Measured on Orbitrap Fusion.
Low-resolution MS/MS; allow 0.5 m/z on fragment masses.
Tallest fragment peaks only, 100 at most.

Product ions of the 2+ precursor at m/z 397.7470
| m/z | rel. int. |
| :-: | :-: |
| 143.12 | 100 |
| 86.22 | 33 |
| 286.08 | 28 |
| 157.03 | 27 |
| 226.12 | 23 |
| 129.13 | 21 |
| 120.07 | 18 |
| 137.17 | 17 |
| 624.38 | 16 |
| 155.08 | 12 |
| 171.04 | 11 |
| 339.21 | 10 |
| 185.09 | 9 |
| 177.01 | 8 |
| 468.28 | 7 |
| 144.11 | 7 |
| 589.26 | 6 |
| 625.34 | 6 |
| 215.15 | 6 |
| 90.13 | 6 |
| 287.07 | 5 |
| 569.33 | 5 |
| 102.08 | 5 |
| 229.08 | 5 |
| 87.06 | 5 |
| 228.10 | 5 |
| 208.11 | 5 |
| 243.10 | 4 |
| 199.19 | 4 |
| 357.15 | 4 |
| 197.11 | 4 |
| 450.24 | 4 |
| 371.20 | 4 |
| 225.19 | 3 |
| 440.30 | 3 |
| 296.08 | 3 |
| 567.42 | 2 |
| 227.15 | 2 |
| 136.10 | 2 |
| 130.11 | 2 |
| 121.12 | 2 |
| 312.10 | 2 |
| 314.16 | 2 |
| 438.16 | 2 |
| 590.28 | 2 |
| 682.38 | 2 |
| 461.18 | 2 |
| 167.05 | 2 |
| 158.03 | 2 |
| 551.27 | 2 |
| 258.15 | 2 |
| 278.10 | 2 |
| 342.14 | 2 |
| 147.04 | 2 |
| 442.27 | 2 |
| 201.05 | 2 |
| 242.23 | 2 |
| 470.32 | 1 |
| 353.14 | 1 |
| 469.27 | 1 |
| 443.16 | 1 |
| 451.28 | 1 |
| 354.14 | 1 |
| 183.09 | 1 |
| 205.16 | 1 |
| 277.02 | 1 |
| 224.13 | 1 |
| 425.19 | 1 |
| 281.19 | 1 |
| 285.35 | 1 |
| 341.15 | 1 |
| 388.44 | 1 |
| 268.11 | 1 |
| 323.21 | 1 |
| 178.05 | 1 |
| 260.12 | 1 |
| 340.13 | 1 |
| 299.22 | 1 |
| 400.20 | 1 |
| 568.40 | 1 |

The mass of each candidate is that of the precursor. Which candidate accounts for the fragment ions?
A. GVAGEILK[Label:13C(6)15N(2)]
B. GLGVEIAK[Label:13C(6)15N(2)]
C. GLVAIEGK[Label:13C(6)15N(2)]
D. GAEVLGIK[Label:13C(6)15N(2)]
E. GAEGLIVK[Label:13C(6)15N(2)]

B; GLGVEIAK[Label:13C(6)15N(2)]. Matched b and y ion counts: 6 for A, 9 for B, 5 for C, 7 for D and 3 for E.

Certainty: 0.99
Fragment matches: a2 143.12, imm. L/I 86.22, y2 226.12, y1-H2O 137.17, y6 624.38, y1 155.08, b2 171.04, y3 339.21, y4 468.28, y6 isotope 625.34, b6 569.33, b3 228.10, y2-H2O 208.11, y4-H2O 450.24, y5 567.42, y4 isotope 469.27, y5 isotope 568.40